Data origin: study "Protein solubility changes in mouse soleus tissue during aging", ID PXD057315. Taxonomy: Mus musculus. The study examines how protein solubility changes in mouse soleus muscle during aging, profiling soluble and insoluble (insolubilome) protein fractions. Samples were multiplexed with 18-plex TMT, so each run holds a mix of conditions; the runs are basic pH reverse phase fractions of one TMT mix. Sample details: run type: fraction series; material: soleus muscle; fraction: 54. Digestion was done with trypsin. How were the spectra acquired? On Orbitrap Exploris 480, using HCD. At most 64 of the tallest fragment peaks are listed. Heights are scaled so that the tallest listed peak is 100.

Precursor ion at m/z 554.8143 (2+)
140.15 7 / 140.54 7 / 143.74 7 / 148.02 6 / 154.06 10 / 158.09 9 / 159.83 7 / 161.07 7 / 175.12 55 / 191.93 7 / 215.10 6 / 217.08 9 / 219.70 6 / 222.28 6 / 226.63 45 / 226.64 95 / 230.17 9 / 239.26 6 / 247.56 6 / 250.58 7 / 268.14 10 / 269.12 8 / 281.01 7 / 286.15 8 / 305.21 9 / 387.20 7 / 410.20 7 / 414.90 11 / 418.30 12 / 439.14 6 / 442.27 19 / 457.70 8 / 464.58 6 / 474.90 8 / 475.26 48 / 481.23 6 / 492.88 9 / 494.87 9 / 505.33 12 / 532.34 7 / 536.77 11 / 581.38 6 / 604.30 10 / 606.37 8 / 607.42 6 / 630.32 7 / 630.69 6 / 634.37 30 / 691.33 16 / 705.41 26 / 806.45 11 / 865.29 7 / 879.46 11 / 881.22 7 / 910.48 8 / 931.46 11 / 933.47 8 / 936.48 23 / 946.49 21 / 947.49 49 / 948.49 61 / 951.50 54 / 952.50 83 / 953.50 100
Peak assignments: 158.09 is y1-NH3, 175.12 is y1, 286.15 is y2-NH3, 305.21 is cleaved tag, 387.20 is y3-NH3, 418.30 is b1, 475.26 is y4, 505.33 is b2, 604.30 is y5, 606.37 is a3, 634.37 is b3, 691.33 is y6, 705.41 is b4, 806.45 is b5
Proposed sequence: [+304.2071]-LSEATQR
Match confidence: 0.99
Mods: a TMTpro tag on the N-terminus | Elemental formula: C40[13C]7H82N12[15N]2O16 | Backbone bonds with an ion: 6 of 6 | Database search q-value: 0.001 | Species: Mus musculus | Neutral mass: 1107.614 Da